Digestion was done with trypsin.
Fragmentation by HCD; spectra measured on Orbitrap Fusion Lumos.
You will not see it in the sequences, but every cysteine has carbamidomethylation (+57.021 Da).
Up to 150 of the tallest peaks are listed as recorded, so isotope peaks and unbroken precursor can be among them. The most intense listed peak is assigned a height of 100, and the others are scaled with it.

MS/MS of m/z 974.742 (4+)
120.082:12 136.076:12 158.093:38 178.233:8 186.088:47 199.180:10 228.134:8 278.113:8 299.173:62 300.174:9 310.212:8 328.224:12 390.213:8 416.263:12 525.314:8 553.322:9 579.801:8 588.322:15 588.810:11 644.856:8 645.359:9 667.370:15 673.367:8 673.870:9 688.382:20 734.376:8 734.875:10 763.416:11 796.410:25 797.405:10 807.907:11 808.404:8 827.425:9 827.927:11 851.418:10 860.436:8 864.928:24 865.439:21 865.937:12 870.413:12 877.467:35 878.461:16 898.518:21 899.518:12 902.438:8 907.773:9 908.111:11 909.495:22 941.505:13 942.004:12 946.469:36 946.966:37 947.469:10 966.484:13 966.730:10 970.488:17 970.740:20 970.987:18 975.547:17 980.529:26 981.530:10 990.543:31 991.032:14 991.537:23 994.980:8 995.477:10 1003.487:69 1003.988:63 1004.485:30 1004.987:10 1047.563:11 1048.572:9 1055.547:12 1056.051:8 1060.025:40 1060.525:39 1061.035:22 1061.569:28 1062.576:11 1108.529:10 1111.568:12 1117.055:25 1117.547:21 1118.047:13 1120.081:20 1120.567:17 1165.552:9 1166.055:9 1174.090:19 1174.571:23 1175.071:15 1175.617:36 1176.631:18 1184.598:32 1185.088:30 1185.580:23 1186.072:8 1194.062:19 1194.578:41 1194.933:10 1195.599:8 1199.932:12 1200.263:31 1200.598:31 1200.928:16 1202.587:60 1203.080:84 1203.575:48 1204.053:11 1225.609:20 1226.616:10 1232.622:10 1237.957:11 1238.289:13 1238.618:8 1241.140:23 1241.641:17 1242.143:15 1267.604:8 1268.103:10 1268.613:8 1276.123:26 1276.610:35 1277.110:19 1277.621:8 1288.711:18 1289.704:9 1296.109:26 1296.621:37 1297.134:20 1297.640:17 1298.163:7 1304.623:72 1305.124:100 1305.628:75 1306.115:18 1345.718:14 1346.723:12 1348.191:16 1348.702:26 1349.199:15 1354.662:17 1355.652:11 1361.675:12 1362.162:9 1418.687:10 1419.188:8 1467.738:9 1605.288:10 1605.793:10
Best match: NAIGGKFPLYNLGFGNNLNYNFLENMALENHGLAR
Match confidence: 99%
PTMs: none
Intensity explained: 66%
Cleavages seen: 25 of 34
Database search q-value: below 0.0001
Observed mass: 3894.939 Da
Order not fixed by the main ion series: N1-A2, G4-F7, P8-L9, G15-N16, G32-R35
Ions assigned: 120.08 -> imm. F, 136.08 -> imm. Y, 158.09 -> a2, 186.09 -> b2, 228.13 -> int. NL, 278.11 -> int. YN, 299.17 -> b3, 300.17 -> b3 M+1, 390.21 -> int. GGKF, 416.26 -> y4, 553.32 -> y5, 579.80 -> b11-NH3 2+, 588.32 -> b11 2+, 644.86 -> b12 2+, 645.36 -> b12 2+ M+1, 667.37 -> y6, 673.37 -> b13 2+, 673.87 -> b13 2+ M+1, 688.38 -> b7, 734.38 -> y13 2+, 734.88 -> y13 2+ M+1, 796.41 -> y7, 807.91 -> y14 2+, 808.40 -> y14 2+ M+1, 864.93 -> y15 2+, 898.52 -> b9, 899.52 -> b9 M+1, 907.77 -> y24 3+, 908.11 -> y24 3+ M+1, 909.50 -> y8, 946.47 -> y16 2+, 946.97 -> y16 2+ M+1, 947.47 -> y16 2+ M+2, 970.49 -> p-NH3 4+, 970.74 -> p-NH3 4+ M+1, 970.99 -> p-NH3 4+ M+2, 980.53 -> y9, 981.53 -> y9 M+1, 1003.49 -> y17 2+, 1003.99 -> y17 2+ M+1, 1004.49 -> y17 2+ M+2, 1004.99 -> y17 2+ M+3, 1060.03 -> y18 2+, 1060.53 -> y18 2+ M+1, 1061.04 -> y18 2+ M+2, 1061.57 -> b10, 1062.58 -> b10 M+1, 1108.53 -> y19-NH3 2+, 1111.57 -> y10, 1117.06 -> y19 2+, 1117.55 -> y19 2+ M+1, 1118.05 -> y19 2+ M+2, 1165.55 -> y20-NH3 2+, 1166.06 -> y20-NH3 2+ M+1, 1175.62 -> b11, 1194.06 -> y21-NH3 2+, 1199.93 -> y32 3+, 1200.26 -> y32 3+ M+1, 1200.60 -> y32 3+ M+2, 1200.93 -> y32 3+ M+3, 1202.59 -> y21 2+, 1203.08 -> y21 2+ M+1, 1203.58 -> y21 2+ M+2, 1225.61 -> y11, 1226.62 -> y11 M+1, 1267.60 -> y22-NH3 2+, 1268.10 -> y22-NH3 2+ M+1, 1268.61 -> y22-NH3 2+ M+2, 1276.12 -> y22 2+, 1288.71 -> b12, 1289.70 -> b12 M+1, 1296.11 -> y23-NH3 2+, 1296.62 -> y23-NH3 2+ M+1, 1297.13 -> y23-NH3 2+ M+2, 1297.64 -> y23-NH3 2+ M+3, 1304.62 -> y23 2+, 1305.12 -> y23 2+ M+1, 1305.63 -> y23 2+ M+2, 1345.72 -> b13, 1346.72 -> b13 M+1, 1354.66 -> y12, 1467.74 -> y13